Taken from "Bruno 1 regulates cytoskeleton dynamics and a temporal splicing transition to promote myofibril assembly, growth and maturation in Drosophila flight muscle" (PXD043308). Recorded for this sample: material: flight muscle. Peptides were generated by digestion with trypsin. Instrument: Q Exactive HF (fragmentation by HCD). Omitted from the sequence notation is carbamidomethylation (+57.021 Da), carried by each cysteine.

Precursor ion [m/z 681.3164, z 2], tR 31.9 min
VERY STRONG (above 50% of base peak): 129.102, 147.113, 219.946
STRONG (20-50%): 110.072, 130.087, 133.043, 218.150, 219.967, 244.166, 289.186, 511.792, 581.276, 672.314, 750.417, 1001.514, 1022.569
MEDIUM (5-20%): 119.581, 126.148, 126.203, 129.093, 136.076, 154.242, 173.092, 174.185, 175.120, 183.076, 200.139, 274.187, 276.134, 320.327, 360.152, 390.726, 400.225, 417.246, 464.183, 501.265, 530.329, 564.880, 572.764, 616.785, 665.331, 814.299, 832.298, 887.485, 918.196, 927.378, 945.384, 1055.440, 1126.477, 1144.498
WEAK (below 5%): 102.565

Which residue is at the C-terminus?
The residue is lysine (K).

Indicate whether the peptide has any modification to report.
Negative.

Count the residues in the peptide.
Number of residues: 13.

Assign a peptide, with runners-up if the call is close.
1. EACGGHGYLQAAK (prob. 0.99)

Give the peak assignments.
147.113 (y1); 218.150 (y2); 289.186 (y3); 417.246 (y4); 530.329 (y5); 750.417 (y7); 887.485 (y8); 1001.514 (y10); 501.265 (y10^2+); 581.276 (y11^2+); 616.785 (y12^2+); 832.298 (b8); 945.384 (b9); 1144.498 (b11); 129.102 (y1-H2O); 130.087 (y1-NH3); 200.139 (y2-H2O); 400.225 (y4-NH3); 572.764 (y11-NH3^2+); 183.076 (b2-H2O); 814.299 (b8-H2O); 927.378 (b9-H2O); 1055.440 (b10-H2O); 1126.477 (b11-H2O); 173.092 (a2); 672.314 (precursor-H2O^2+); 110.072 (imm. H); 133.043 (imm. C(cam)); 136.076 (imm. Y)

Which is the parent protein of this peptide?
Acyl-coenzyme A oxidase (CG17544, Q95TH0), residues 426 to 438 (not unique: other genes encoding it, 1).

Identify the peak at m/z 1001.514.
The signal at m/z 1001.514 corresponds to y10, namely the last 10 residues (GGHGYLQAAK), charge 1+.

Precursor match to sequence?
The theoretical value, m/z 681.3170, yields a relative error of -0.8 ppm.

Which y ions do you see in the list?
y1, y2, y3, y4, y5, y7, y8, y10, y11 and y12.